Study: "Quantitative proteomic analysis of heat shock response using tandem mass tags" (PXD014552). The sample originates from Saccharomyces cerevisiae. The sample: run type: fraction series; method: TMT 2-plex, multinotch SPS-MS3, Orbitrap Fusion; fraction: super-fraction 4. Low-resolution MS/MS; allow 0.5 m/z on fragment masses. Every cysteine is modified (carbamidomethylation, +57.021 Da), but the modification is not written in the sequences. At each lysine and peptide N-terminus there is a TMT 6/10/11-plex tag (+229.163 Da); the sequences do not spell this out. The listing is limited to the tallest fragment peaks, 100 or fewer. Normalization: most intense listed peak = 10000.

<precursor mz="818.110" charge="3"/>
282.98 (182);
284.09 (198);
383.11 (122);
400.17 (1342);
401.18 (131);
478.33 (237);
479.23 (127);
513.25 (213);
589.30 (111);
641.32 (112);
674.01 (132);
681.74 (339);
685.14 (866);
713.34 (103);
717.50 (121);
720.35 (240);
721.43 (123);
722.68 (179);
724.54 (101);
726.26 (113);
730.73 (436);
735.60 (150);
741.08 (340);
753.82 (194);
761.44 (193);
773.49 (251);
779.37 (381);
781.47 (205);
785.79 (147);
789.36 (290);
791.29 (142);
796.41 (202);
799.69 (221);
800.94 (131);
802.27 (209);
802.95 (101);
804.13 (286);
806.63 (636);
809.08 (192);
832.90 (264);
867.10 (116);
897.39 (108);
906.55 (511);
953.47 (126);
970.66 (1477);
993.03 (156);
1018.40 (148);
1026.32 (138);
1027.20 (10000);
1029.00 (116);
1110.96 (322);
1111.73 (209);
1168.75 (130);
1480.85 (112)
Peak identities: 400.17 is y4 or b2 | 478.33 is b5++ | 513.25 is y5 | 685.14 is b14+++ or y16+++ | 789.36 is b10++ | 832.90 is b11++ | 906.55 is b12++ | 970.66 is b13++ | 1027.20 is y16++ or b14++ | 1110.96 is b16++
Top candidate: VAPTKPMYCASFQLPANV
Confidence in the match: 99%
PTMs: only the fixed ones | Formula: C106[13C]8H180N24[15N]2O29S2 | Calculated monoisotopic mass: 2451.3060 Da | Share of listed intensity explained: 65% | Backbone bonds with an ion: 6 of 17